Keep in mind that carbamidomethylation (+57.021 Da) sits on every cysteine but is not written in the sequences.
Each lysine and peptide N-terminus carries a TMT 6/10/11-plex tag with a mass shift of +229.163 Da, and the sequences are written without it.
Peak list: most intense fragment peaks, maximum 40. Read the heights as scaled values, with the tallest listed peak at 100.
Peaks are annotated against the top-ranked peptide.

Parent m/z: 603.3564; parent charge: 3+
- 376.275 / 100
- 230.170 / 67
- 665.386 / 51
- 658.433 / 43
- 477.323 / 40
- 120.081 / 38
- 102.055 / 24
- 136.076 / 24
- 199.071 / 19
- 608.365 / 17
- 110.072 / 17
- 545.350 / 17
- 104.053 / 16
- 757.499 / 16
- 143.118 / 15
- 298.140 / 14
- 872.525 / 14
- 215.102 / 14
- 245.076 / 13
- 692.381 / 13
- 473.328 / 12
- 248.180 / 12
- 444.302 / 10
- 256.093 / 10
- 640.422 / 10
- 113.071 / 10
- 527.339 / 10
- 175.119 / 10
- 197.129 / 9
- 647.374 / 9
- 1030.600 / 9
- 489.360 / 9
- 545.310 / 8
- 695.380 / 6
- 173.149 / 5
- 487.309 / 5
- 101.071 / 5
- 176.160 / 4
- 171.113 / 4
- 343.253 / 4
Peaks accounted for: immonium M 104.053; internal-GI-CO 143.118; internal-GI 171.113; internal-VD 215.102; tag ion 230.170; y1+ 376.275; b2+ 444.302; y2+ 477.323; b3-H2O+ 527.339; b3+ 545.350; y3+ 608.365; b4-H2O+ 640.422; y4-H2O+ 647.374; b4+ 658.433; y4+ 665.386; b5+ 757.499; b6+ 872.525; b8+ 1030.600
Best hit: TLTLVDTGIGMTK, probability 50%; alternatively TLTIVDTGIGMTK, probability 50%
Mass alone cannot separate the I and L versions.

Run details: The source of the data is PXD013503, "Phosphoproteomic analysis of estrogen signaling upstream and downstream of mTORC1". Taxon: Homo sapiens. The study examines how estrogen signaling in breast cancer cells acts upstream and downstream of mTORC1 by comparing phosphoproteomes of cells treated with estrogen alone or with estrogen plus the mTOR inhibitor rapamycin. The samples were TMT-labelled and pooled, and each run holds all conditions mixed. Experimental condition: strain: MCF-7; material: cells; mixed conditions: estrogen; estrogen plus rapamycin. The mass spectrometer used for acquisition was Q Exactive.